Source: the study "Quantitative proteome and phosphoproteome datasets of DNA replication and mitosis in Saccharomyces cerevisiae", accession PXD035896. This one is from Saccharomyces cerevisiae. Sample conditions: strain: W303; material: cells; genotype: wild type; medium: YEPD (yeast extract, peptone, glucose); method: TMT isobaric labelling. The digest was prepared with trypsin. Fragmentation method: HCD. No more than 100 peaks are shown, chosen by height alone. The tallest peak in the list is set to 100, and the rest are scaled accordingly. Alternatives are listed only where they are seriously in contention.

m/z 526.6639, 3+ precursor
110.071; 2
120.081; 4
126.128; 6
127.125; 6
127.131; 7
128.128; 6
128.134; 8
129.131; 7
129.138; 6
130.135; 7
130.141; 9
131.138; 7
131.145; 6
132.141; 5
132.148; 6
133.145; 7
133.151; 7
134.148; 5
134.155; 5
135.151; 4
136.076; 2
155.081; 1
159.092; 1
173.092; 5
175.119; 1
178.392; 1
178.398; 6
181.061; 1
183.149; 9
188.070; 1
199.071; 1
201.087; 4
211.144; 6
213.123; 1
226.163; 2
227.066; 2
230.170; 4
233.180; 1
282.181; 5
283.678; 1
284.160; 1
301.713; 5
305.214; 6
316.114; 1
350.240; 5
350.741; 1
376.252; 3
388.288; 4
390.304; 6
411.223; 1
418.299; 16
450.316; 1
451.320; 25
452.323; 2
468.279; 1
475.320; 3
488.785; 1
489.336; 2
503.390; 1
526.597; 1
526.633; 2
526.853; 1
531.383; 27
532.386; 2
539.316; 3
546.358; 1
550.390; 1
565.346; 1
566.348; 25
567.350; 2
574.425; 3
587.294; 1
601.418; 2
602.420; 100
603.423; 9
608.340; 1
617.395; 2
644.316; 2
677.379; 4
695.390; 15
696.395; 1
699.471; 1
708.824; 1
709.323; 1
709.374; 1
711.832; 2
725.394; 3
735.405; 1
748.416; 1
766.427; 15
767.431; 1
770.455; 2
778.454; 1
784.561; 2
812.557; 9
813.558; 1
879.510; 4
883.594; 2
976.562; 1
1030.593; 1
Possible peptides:
1. [+304.2071]-ILAPLAEDK[+304.2071] [0.99]
Molecular formula: C60[13C]14H126N12[15N]4O20; Protein's organism: Saccharomyces cerevisiae; Observed mass: 1576.970 Da; Stretches of unproven order: none
Fragment assignments:
- reporter ion, 126.13
- reporter ion, 127.13
- reporter ion, 127.13
- reporter ion, 128.13
- reporter ion, 128.13
- reporter ion, 129.13
- reporter ion, 129.14
- reporter ion, 130.14
- reporter ion, 130.14
- reporter ion, 131.14
- reporter ion, 131.15
- reporter ion, 132.14
- reporter ion, 132.15
- reporter ion, 133.15
- reporter ion, 133.15
- reporter ion, 134.15
- reporter ion, 134.16
- reporter ion, 135.15
- int AE-CO, 173.09
- int PL-CO, 183.15
- int AE, 201.09
- int PL, 211.14
- y1++, 226.16
- int LAP, 282.18
- y2++, 283.68
- cleaved tag, 305.21
- int AED, 316.11
- a1, 390.30
- int PLAE, 411.22
- b1, 418.30
- y1, 451.32
- y1 isotope, 452.32
- y6++, 488.79
- a2, 503.39
- b2, 531.38
- b2 isotope, 532.39
- y2, 566.35
- y2 isotope, 567.35
- a3, 574.43
- b3, 602.42
- b3 isotope, 603.42
- y3-H2O, 677.38
- y3, 695.39
- y3 isotope, 696.40
- b4, 699.47
- y4-H2O, 748.42
- y4, 766.43
- y4 isotope, 767.43
- a5, 784.56
- b5, 812.56
- b5 isotope, 813.56
- y5, 879.51
- b6, 883.59
- y6, 976.56